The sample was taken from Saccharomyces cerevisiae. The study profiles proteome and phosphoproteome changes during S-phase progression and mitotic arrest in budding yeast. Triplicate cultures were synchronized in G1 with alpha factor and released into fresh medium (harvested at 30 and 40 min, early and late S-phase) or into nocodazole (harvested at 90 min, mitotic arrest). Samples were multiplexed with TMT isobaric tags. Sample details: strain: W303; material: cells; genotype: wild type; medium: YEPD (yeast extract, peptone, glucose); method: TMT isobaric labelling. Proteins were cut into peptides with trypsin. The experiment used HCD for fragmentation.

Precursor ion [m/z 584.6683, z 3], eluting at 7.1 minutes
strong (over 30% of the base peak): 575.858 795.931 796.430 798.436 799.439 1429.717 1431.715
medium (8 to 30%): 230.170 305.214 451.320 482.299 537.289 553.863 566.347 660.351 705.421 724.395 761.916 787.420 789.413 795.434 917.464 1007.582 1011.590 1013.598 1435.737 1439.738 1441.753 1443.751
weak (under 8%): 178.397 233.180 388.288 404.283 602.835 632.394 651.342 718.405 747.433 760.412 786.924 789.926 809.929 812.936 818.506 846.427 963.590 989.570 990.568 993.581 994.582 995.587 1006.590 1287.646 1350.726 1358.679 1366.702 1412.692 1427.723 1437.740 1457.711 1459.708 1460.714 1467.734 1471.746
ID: [+304.2071]-PSGNEGAIRDK[+304.2071]
Chance of being right: 90%
Chemical formula: C62[13C]14H128N18[15N]4O24
Theoretical neutral mass: 1750.9823 Da
Matched intensity: 12%
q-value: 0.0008
From protein: Suppressor protein STM1 (STM1, P39015)
Protein positions: 54-64
Species: Saccharomyces cerevisiae
Measured neutral mass: 1750.983 Da
Order not fixed by the main ion series: S2-E5, I8-R9
Interpreted peaks: {"451.320": "y1", "566.347": "y2", "963.590": "y6", "482.299": "y6^2", "1350.726": "y10", "789.413": "b5", "846.427": "b6", "917.464": "b7", "651.342": "b10^2", "705.421": "y3-NH3", "818.506": "y4-NH3", "305.214": "cleaved tag"}